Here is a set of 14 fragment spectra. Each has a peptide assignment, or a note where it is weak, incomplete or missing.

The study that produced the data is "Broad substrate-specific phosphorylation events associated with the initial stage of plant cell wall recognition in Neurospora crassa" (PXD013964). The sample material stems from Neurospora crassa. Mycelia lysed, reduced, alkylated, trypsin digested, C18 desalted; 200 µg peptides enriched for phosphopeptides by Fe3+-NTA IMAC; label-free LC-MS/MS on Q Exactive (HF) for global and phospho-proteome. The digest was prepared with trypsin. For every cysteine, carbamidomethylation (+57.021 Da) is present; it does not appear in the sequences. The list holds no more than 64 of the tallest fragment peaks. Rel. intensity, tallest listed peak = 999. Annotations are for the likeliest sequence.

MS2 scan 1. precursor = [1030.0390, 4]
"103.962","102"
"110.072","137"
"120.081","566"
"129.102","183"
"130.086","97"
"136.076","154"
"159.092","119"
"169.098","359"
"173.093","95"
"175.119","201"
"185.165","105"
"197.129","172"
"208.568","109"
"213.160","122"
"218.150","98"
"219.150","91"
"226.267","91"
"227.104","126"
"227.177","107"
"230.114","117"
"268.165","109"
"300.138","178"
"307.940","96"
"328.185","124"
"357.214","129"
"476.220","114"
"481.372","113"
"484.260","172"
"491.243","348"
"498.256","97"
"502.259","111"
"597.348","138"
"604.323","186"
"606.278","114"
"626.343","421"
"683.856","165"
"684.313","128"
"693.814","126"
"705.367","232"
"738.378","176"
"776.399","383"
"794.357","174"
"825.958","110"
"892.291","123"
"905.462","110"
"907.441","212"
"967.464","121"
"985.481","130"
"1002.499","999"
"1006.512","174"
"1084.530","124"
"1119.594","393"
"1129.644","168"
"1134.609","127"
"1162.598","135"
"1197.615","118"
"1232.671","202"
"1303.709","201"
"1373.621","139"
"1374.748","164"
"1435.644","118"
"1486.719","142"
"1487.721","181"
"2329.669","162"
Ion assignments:
- 175.12: y1 +R
- 491.24: y4 +GVC
- 604.32: y5 +L
- 705.37: y6 +T
- 776.40: y7 +A
- 905.46: y8 +E
- 1002.50: y9 +P
- 1373.62: y12 +QEN
- 1486.72: y13 +I
- 357.21: b4
- 1084.53: b11
- 1197.62: b12 +L
- 985.48: y9-NH3
- 197.13: b2-H2O
- 268.17: b3-H2O
- 230.11: int. AAS
- 300.14: int. PAM
- 484.26: int. PAMLA
- 110.07: immonium H
- 120.08: immonium F
- 136.08: immonium Y
- 1487.72: y13 iso1
Interpretation: LTAASYTFSAALPAMLAIIASESLHVIQENPEATLGVCR at M+1
How sure: 60%
Also possible: LTAASYTFSAALPAMLAIIASESLHVIQEN(+0.98)PEATLGVCR (confidence 20%); LTAASYTFSAALPAMLAIIASESLHVIQ(+0.98)ENPEATLGVCR (confidence 10%)

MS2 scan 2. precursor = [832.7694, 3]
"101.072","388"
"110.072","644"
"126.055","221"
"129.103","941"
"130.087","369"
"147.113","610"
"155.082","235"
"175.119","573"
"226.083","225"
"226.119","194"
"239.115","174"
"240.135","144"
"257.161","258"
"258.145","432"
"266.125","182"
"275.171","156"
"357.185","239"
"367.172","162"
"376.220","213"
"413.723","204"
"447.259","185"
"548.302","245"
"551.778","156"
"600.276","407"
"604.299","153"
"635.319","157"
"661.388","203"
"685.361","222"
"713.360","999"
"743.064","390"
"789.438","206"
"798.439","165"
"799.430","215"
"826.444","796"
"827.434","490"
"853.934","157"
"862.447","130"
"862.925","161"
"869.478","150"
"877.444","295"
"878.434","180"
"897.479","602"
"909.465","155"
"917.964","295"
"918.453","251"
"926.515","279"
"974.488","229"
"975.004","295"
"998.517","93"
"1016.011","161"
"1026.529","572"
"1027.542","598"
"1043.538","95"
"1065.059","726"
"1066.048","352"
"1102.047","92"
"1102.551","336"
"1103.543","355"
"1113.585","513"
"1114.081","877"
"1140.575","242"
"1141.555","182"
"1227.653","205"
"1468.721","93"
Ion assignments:
- 147.11: y1 +K
- 275.17: y2 +Q
- 376.22: y3 +T
- 447.26: y4 +A
- 548.30: y5 +T
- 661.39: y6 +L
- 789.44: y7 +Q
- 926.52: y8 +H
- 1027.54: y9 +T
- 1227.65: y11 +SI
- 357.19: b3 +RAE
- 600.28: b5 +EN
- 713.36: b6 +L
- 826.44: b7 +L
- 413.72: b7 2+
- 897.48: b8 +A
- 1026.53: b9 +E
- 1140.58: b10 +N
- 1468.72: b13 +QSI
- 853.93: b15 2+ +TH
- 917.96: b16 2+ +Q
- 974.49: b17 2+ +L
- 129.10: y1-H2O
- 130.09: y1-NH3
- 257.16: y2-H2O
- 258.15: y2-NH3
- 909.47: y8-NH3
- 1016.01: b18-H2O 2+
- 1102.05: b20-H2O 2+
- 1102.55: b20-NH3 2+
- 685.36: a6
- 239.12: int. TH
- 266.13: int. HQ
- 367.17: int. THQ
- 101.07: immonium Q
- 110.07: immonium H
Interpretation: RAEENLLAENQSITHQLTATQK at M+1
How sure: 98%
Also possible: none found

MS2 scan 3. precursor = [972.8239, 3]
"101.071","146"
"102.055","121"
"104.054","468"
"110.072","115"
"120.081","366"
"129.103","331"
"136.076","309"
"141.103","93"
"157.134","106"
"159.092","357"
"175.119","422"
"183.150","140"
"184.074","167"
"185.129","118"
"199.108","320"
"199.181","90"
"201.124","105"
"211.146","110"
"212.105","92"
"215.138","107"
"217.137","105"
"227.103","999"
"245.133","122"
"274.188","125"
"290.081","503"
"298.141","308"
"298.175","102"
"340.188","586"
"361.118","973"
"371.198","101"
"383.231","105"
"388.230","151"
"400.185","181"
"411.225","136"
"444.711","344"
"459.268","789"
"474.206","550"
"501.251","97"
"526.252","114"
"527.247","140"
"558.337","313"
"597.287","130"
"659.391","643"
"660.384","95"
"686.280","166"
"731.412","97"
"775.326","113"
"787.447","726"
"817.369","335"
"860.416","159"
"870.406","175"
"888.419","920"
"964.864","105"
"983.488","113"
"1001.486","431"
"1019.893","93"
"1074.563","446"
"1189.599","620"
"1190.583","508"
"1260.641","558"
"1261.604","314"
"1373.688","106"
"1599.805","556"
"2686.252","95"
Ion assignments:
- 175.12: y1 +R
- 274.19: y2 +V
- 388.23: y3 +N
- 459.27: y4 +A
- 558.34: y5 +V
- 659.39: y6 +T
- 787.45: y7 +Q
- 1074.56: y9 +TW
- 1189.60: y10 +D
- 1260.64: y11 +A
- 1599.81: y14 +PEL
- 290.08: b2 +CE
- 361.12: b3 +A
- 474.21: b4 +L
- 817.37: b7 +ITE
- 888.42: b8 +A
- 1001.49: b9 +I
- 371.20: y3-NH3
- 870.41: b8-H2O
- 983.49: b9-H2O
- 860.42: a8
- 157.13: int. AL-CO
- 185.13: int. AL
- 199.11: int. PE-CO
- 201.12: int. TV
- 215.14: int. IT
- 217.14: int. IM-CO
- 227.10: int. PE
- 245.13: int. IM
- 298.14: int. APE
- 340.19: int. PEL
- 411.23: int. LAPE
- 526.25: int. PELAD
- 101.07: immonium Q
- 102.06: immonium E
- 104.05: immonium M
- 159.09: immonium W
Interpretation: CEALITEAIMLAPELADTWQTVANVR at M+1
How sure: 99%
Also possible: none found

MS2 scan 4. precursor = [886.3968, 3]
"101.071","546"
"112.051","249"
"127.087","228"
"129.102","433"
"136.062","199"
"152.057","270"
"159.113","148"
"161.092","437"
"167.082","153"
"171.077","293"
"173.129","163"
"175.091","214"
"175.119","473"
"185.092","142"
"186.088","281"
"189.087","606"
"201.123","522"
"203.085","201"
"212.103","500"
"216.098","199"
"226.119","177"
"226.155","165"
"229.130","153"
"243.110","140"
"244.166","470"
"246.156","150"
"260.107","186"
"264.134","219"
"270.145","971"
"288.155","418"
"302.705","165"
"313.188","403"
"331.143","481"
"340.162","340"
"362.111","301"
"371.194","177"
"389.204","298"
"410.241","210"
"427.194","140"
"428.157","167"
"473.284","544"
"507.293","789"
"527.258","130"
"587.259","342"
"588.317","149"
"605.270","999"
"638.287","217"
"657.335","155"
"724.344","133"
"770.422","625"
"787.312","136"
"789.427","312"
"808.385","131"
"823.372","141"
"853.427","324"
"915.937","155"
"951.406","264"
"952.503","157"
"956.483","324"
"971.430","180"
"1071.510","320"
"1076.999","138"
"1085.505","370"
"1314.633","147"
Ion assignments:
- 175.12: y1 +R
- 246.16: y2 +A
- 473.28: y4 +NL
- 588.32: y5 +D
- 823.37: y22 3+
- 189.09: b2 +TS
- 288.16: b3 +V
- 389.20: b4 +T
- 229.13: y2-NH3
- 657.34: y6-H3PO4
- 770.42: y7-H3PO4
- 956.48: y9-H3PO4
- 1071.51: y10-H3PO4
- 1314.63: y12-H3PO4
- 808.39: y15-H3PO4 2+
- 915.94: y17-H3PO4 2+
- 1085.51: y20-H3PO4 2+
- 171.08: b2-H2O
- 270.15: b3-H2O
- 371.19: b4-H2O
- 161.09: a2
- 340.16: int. PNQ
- 427.19: int. PNQS
- 101.07: immonium Q
Interpretation: TSVTPNQSQSVDDKDADLS(+79.97)DNLAR at M+1
How sure: 99%
Also possible: none found

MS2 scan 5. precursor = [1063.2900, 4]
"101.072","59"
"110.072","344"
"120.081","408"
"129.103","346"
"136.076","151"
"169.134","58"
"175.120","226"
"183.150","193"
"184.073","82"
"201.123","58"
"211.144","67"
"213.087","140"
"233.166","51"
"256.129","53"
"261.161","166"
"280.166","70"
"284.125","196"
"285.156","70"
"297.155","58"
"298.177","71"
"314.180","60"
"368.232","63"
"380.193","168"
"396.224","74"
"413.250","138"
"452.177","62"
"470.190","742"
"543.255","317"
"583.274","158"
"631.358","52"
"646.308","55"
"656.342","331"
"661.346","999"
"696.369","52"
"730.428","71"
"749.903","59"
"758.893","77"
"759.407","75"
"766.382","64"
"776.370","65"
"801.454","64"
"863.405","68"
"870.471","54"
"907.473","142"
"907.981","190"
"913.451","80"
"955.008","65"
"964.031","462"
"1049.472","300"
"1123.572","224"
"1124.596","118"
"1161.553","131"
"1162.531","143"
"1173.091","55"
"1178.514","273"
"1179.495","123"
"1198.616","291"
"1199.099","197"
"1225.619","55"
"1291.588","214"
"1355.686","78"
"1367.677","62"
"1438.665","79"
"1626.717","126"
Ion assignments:
- 175.12: y1 +R
- 661.35: y5
- 776.37: y6 +D
- 863.41: y7 +S
- 1049.47: y9 +GE
- 1178.51: y10 +E
- 1291.59: y11 +L
- 646.31: y11 2+
- 1438.67: y12 +F
- 1626.72: y14 +ST
- 1161.55: y21 2+
- 314.18: b3 +KNA
- 413.25: b4 +V
- 631.36: b6 +FA
- 730.43: b7 +V
- 801.45: b8 +A
- 758.89: b14 2+
- 907.47: b17 2+ +PSL
- 964.03: b18 2+ +I
- 1198.62: b23 2+
- 297.16: b3-NH3
- 396.22: b4-NH3
- 870.47: b9-H2O
- 749.90: b14-H2O 2+
- 955.01: b18-H2O 2+
- 183.15: int. IP-CO
- 201.12: int. SI
- 211.14: int. IP
- 213.09: int. PD
- 233.17: int. FL-CO
- 261.16: int. FL
- 280.17: int. PSL-H2O
- 284.13: int. PDA
- 285.16: int. NAV
- 298.18: int. PSL
- 470.19: int. PDAAD
- 583.27: int. PDAADL
- 101.07: immonium Q
- 110.07: immonium H
- 120.08: immonium F
- 136.08: immonium Y
- 907.98: b17 2+ iso1
Interpretation: KNAVFAVASIYQHSPSLIPDAADLISTFLEGESDPTCKR at M+2
How sure: 90%
Also possible: none found

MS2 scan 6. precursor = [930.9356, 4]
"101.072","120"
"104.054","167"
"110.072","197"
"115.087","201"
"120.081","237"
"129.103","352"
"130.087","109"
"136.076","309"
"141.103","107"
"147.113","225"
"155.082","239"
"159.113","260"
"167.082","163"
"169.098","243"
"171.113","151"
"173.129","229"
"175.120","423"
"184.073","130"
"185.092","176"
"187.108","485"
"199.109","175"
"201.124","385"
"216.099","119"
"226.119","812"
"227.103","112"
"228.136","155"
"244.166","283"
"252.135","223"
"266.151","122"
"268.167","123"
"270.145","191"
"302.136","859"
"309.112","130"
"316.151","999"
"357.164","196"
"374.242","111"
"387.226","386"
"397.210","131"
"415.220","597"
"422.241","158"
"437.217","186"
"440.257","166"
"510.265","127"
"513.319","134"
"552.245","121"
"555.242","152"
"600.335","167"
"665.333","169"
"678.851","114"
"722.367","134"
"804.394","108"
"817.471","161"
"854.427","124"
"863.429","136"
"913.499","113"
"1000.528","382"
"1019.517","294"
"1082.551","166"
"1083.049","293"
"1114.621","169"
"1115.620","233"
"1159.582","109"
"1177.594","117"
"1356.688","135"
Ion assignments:
- 147.11: y1 +K
- 374.24: y3 +QV
- 1000.53: y9
- 1356.69: y12 +PQM
- 678.85: y12 2+
- 129.10: y1-H2O
- 130.09: y1-NH3
- 1177.59: y23-H2O 2+
- 854.43: b17-H3PO4 2+
- 101.07: immonium Q
- 104.05: immonium M
Interpretation: RAS(+79.97)QAKLEDDGPTSAPTPATMGTPQMPQMNGVQVK at M+1
How sure: 10%
Also possible: RASQAKLEDDGPTS(+79.97)APTPATMGTPQMPQMNGVQVK at M+1 (confidence 10%); RASQAKLEDDGPTSAPTPATMGT(+79.97)PQMPQMNGVQVK at M+1 (confidence 10%); RASQAKLEDDGPTSAPT(+79.97)PATMGTPQMPQMNGVQVK at M+1 (confidence 10%)

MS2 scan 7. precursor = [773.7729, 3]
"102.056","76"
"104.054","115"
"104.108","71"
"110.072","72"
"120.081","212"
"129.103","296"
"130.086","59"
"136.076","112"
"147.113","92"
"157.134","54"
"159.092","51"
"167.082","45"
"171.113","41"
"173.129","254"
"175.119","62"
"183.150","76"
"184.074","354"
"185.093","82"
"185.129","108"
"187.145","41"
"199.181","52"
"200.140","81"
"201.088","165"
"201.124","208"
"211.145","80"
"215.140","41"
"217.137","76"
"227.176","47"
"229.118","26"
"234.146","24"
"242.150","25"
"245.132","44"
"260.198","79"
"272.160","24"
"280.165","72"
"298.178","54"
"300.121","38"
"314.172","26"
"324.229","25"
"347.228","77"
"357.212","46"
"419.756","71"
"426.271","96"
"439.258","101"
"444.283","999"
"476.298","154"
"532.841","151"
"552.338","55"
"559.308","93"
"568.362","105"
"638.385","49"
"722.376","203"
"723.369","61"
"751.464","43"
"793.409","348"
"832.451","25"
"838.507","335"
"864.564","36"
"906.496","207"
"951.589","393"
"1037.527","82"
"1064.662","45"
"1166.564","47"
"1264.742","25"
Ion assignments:
- 147.11: y1 +K
- 260.20: y2 +L
- 347.23: y3 +S
- 444.28: y4 +P
- 559.31: y5 +D
- 722.38: y6 +Y
- 793.41: y7 +A
- 906.50: y8 +I
- 201.12: b2 +TV
- 272.16: b3 +A
- 838.51: b8
- 419.76: b8 2+
- 951.59: b9 +I
- 476.30: b9 2+
- 1064.66: b10 +L
- 532.84: b10 2+
- 568.36: b11 2+ +A
- 1264.74: b12 +E
- 129.10: y1-H2O
- 130.09: y1-NH3
- 426.27: y4-H2O
- 173.13: a2
- 157.13: int. LA-CO
- 167.08: int. PS-H2O
- 171.11: int. VA
- 183.15: int. PI-CO
- 185.09: int. PS
- 185.13: int. LA
- 199.18: int. IL-CO
- 200.14: int. AK
- 201.09: int. AE
- 211.15: int. PI
- 227.18: int. IL
- 229.12: int. LD
- 280.17: int. PSL-H2O
- 298.18: int. PSL
- 300.12: int. DPS
- 314.17: int. LAE
- 324.23: int. PIL
- 439.26: int. PILD
- 552.34: int. PILDI
- 102.06: immonium E
- 104.05: immonium M
- 136.08: immonium Y
Interpretation: TVAKPILDILAEM(+15.99)IAYDPSLK at M+2
How sure: 90%
Also possible: none found

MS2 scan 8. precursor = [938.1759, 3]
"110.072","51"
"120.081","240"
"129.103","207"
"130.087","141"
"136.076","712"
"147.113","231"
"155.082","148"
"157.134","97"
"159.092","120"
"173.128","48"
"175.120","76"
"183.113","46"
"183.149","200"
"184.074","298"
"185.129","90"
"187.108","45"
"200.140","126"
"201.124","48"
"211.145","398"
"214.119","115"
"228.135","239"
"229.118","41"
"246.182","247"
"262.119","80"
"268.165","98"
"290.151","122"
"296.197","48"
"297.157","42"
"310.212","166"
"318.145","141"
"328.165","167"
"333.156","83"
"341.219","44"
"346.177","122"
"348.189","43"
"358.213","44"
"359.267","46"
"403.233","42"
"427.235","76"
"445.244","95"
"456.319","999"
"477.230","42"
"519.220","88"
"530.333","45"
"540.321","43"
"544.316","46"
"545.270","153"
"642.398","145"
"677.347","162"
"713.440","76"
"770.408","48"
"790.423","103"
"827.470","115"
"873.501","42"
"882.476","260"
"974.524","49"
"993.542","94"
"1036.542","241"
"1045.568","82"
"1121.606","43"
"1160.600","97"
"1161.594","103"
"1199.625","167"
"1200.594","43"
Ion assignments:
- 147.11: y1 +K
- 246.18: y2 +V
- 359.27: y3 +L
- 456.32: y4 +P
- 642.40: y5 +W
- 713.44: y6 +A
- 827.47: y7 +N
- 1045.57: y9 +AF
- 1160.60: y10 +D
- 211.15: b2 +LP
- 358.21: b3 +F
- 882.48: b9
- 1036.54: b11 +PG
- 1199.63: b12 +Y
- 129.10: y1-H2O
- 130.09: y1-NH3
- 540.32: b5-H2O
- 183.15: a2
- 155.08: int. PG
- 173.13: int. TV-CO
- 183.11: int. TV-H2O
- 200.14: int. IN-CO
- 201.12: int. TV
- 228.14: int. IN
- 229.12: int. LD
- 262.12: int. FN
- 310.21: int. PLV
- 318.15: int. PGY
- 328.17: int. PFT-H2O
- 333.16: int. AFN
- 341.22: int. INL
- 346.18: int. PFT
- 445.24: int. PFTV
- 544.32: int. PFTVV
- 545.27: int. PGYIN
- 120.08: immonium F
- 136.08: immonium Y
- 159.09: immonium W
- 1161.59: y10 iso1
Interpretation: LPFTVVN(-17.03)GAPGYINLLDAFNAWPLVK
How sure: 65%
Also possible: none found

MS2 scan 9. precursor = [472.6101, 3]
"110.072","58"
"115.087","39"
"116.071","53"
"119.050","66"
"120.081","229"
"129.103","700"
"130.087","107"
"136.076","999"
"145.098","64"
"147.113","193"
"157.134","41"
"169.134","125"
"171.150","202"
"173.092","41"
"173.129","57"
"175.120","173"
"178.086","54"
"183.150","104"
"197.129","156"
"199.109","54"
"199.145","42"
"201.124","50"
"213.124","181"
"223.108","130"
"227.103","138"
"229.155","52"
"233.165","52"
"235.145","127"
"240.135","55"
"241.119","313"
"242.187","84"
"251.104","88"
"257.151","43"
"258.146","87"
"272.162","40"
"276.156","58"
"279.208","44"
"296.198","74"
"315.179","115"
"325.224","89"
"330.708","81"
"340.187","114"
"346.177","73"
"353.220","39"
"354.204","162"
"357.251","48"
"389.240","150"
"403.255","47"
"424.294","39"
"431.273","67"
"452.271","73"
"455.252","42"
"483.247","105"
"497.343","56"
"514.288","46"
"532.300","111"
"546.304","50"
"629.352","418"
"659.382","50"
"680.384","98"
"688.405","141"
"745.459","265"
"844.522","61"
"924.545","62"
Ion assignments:
- 147.11: y1 +K
- 276.16: y2 +E
- 389.24: y3 +L
- 532.30: y4 +E(+14.02)
- 629.35: y5 +P
- 315.18: y5 2+
- 924.55: y8 +PVV
- 251.10: b2 +YS
- 688.41: b6
- 129.10: y1-H2O
- 130.09: y1-NH3
- 258.15: y2-H2O
- 514.29: y4-H2O
- 346.18: b3-H2O
- 223.11: a2
- 296.20: int. PVV
- 325.22: int. KPV
- 340.19: int. VPE(+14.02)
- 354.20: int. PE(+14.02)L
- 424.29: int. KPVV
- 483.25: int. PE(+14.02)LE
- 136.08: immonium Y
Interpretation: YSLKPVVPE(+14.02)LEK
How sure: 85%
Also possible: none found

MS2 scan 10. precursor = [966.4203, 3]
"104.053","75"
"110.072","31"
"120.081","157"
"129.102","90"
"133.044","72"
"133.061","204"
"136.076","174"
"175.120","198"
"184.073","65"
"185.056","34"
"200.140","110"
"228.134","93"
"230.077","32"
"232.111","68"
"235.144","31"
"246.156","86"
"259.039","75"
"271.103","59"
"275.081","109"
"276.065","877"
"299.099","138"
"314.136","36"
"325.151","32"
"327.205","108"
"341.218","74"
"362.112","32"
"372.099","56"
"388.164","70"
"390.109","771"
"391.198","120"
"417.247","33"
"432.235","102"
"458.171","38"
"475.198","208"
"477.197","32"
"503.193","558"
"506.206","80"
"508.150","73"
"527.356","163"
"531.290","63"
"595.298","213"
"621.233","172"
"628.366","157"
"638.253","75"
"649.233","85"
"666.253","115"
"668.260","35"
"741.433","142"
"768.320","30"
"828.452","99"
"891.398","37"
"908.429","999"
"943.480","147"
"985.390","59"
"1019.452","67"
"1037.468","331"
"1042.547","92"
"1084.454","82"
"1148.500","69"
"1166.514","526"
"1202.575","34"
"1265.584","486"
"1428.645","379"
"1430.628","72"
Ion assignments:
- 417.25: y4
- 531.29: y5 +N
- 741.43: y7 +PL
- 828.45: y8 +S
- 943.48: y9 +D
- 1042.55: y10 +V
- 1202.58: y11 +C
- 985.39: b10
- 1084.45: b11 +V
- 129.10: y1-H2O
- 1166.51: y21-H2O 2+
- 666.25: b7-NH3
- 104.05: immonium M
- 110.07: immonium H
- 120.08: immonium F
- 133.04: immonium C(cam)
Interpretation: MSVGGNHACAVMDN(+0.98)FTCVDSPLNGNVK at M+2
How sure: 80%
Also possible: MSVGGNHACAVMDNFTCVDSPLNGNVK at M+3 (confidence 10%)

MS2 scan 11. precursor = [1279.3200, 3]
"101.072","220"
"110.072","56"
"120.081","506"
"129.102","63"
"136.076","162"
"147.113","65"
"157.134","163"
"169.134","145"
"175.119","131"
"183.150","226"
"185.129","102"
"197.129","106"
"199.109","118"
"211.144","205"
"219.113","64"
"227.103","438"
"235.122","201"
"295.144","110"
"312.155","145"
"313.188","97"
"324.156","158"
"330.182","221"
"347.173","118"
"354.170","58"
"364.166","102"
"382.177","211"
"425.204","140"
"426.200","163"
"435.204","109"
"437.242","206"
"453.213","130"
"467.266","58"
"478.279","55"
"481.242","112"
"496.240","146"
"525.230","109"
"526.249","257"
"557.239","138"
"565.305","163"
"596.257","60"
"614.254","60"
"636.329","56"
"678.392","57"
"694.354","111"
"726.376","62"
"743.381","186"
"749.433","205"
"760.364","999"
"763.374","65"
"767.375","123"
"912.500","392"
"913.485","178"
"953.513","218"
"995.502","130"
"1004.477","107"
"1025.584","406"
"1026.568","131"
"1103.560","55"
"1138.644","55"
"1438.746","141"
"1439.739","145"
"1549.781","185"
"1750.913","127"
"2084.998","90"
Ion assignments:
- 147.11: y1 +K
- 526.25: y4 +YSE
- 760.36: y6 +PH
- 1004.48: y8 +MI
- 1103.56: y9 +V
- 1549.78: y13
- 694.35: b6
- 129.10: y1-H2O
- 330.18: b3-H2O
- 763.37: b7-H2O
- 312.16: int. PVD
- 324.16: int. PEP
- 347.17: int. FAQ
- 364.17: int. SFF-H2O
- 382.18: int. SFF
- 426.20: int. PVDN
- 437.24: int. PIPE
- 453.21: int. SFFA
- 557.24: int. PVDNM
- 614.25: int. PHYSE
- 101.07: immonium Q
- 110.07: immonium H
- 120.08: immonium F
- 136.08: immonium Y
Interpretation: ISFFAQSLSTPIPEPLPVDNMPTFTVMIPHYSEK at M+2
How sure: 55%
Also possible: none found

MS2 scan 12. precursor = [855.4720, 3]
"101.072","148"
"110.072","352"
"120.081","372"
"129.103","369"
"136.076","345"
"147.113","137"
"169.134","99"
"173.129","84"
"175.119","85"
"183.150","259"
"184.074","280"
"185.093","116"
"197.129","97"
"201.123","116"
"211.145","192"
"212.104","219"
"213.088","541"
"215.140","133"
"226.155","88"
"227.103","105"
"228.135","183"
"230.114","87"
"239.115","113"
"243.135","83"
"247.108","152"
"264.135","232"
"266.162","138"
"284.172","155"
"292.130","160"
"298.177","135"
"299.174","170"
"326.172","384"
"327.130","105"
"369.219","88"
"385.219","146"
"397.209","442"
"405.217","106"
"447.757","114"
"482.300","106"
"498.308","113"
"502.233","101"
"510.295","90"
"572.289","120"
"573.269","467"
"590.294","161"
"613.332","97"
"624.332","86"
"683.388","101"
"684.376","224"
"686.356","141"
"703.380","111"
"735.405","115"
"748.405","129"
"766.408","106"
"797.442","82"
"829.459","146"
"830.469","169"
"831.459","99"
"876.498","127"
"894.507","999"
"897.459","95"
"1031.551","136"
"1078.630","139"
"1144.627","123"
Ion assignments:
- 147.11: y1 +K
- 284.17: y2 +H
- 385.22: y3 +T
- 498.31: y4 +L
- 613.33: y5 +D
- 684.38: y6 +A
- 894.51: y8 +PL
- 447.76: y8 2+
- 1078.63: y10 +AI
- 292.13: b2 +QY
- 405.22: b3 +I
- 590.29: b5 +NA
- 703.38: b6 +I
- 129.10: y1-H2O
- 266.16: y2-H2O
- 876.50: y8-H2O
- 502.23: b4-NH3
- 572.29: b5-H2O
- 573.27: b5-NH3
- 686.36: b6-NH3
- 101.07: a1
- 264.14: a2
- 183.15: int. IP-CO
- 185.09: int. PD-CO
- 197.13: int. TL-H2O
- 211.15: int. IP
- 212.10: int. NP
- 213.09: int. PD
- 215.14: int. TL
- 228.14: int. IN
- 230.11: int. QT
- 239.12: int. TH
- 299.17: int. INA
- 326.17: int. PDI
- 327.13: int. NPD
- 397.21: int. PDIA
- 510.30: int. PDIAI
- 110.07: immonium H
- 136.08: immonium Y
Interpretation: QYINAIQTLNPDIAIPLADLTHK at M+2
How sure: 80%
Also possible: QYINAIQTLN(+0.98)PDIAIPLADLTHK at M+1 (confidence 10%)

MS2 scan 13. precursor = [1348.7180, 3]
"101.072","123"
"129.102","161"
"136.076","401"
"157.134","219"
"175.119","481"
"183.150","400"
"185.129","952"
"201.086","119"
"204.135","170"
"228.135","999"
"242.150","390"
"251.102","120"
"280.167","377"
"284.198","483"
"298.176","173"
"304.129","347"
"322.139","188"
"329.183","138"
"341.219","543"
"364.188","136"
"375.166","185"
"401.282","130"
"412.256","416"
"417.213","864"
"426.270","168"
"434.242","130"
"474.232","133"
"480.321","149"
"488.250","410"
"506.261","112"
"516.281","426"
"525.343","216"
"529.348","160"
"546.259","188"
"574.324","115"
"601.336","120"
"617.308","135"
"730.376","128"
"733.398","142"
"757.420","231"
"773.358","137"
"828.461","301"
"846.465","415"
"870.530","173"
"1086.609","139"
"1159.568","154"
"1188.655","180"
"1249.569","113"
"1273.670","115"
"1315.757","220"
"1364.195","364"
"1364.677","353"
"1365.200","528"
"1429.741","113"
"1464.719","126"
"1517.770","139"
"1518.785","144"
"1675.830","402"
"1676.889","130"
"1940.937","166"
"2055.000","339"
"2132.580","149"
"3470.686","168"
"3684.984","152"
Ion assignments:
- 175.12: y1 +R
- 401.28: y3 +II
- 529.35: y4 +Q
- 870.53: y7 +ELV
- 1086.61: y9 +SE
- 1315.76: y11 +KT
- 2055.00: y18
- 1364.20: y24 2+
- 185.13: b2 +AL
- 284.20: b3 +V
- 412.26: b4 +Q
- 525.34: b5 +L
- 846.47: b8 +SYA
- 757.42: b7-H2O
- 828.46: b8-H2O
- 157.13: a2
- 228.14: int. GVA
- 242.15: int. AIG
- 280.17: int. PLS-H2O
- 298.18: int. PLS
- 304.13: int. SYA-H2O
- 322.14: int. SYA
- 329.18: int. QLS
- 341.22: int. LVQ
- 364.19: int. LSY
- 574.32: int. PLSIY
- 101.07: immonium Q
- 136.08: immonium Y
Interpretation: ALVQLSYAIGVAEPLSIYVDTYGTSDKTSEELVQIIR at M+2
How sure: 90%
Also possible: none found

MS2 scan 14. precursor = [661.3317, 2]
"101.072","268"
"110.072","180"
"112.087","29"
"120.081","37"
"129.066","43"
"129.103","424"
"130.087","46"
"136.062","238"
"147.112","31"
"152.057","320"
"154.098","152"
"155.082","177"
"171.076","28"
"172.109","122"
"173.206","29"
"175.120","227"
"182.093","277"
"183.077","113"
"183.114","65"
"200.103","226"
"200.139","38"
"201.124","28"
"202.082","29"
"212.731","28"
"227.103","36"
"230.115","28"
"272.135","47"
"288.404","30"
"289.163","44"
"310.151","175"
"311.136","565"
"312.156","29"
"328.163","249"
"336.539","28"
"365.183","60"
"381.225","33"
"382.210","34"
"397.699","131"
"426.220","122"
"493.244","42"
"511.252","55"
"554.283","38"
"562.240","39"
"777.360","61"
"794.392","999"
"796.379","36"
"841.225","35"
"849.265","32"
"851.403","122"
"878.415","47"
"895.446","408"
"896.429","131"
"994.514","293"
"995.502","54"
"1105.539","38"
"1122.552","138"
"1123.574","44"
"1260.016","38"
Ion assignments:
- 175.12: y1 +R
- 289.16: y2 +N
- 426.22: y3 +H
- 554.28: y4 +Q
- 794.39: y6 +PE(+14.02)
- 397.70: y6 2+
- 895.45: y7 +T
- 994.51: y8 +V
- 1122.55: y9 +Q
- 200.10: b2 +QA
- 328.16: b3 +Q
- 272.14: y2-NH3
- 777.36: y6-NH3
- 878.42: y7-NH3
- 1105.54: y9-NH3
- 182.09: b2-H2O
- 183.08: b2-NH3
- 310.15: b3-H2O
- 311.14: b3-NH3
- 511.25: b5-NH3
- 101.07: a1
- 172.11: a2
- 183.11: int. VT-H2O
- 201.12: int. VT
- 110.07: immonium H
- 112.09: immonium R-NH3
Interpretation: QAQVTPE(+14.02)QHNR
How sure: 90%
Also possible: none found